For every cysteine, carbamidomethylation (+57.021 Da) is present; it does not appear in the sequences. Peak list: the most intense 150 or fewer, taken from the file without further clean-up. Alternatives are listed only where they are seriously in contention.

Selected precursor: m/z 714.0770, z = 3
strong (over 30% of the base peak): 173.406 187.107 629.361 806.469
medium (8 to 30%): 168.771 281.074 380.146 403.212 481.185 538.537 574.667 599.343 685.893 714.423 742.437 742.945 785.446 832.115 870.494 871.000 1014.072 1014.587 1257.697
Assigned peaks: 1257.70 = y11+, 629.36 = y11++, 685.89 = y12++, 742.44 = y13++, 806.47 = y14++, 870.49 = y15++, 1014.07 = y18++, 742.95 = y13++ isotope, 871.00 = y15++ isotope
Peptide: ISSIQQLLPLLEKVMQSGR [90%]
Modifications: none
Molecular formula: C94H166N26O28S
Monoisotopic mass: 2139.2086 Da
Intensity explained: 38%
Bonds covered: 6 of 18
From protein: Chaperonin GroEL (groEL2, A0A0D8FX83)
Location: 225-243
Organism: Ferrimicrobium acidiphilum
Residues the ladder does not order: S2-I4, P9-R19

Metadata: In terms of species, the sample is from Ferrimicrobium acidiphilum DSM 19497. Sample conditions: strain: DSM 19497; material: cells. Peptides were produced with trypsin as the protease. The spectra come from Orbitrap Fusion, and fragmentation was by HCD.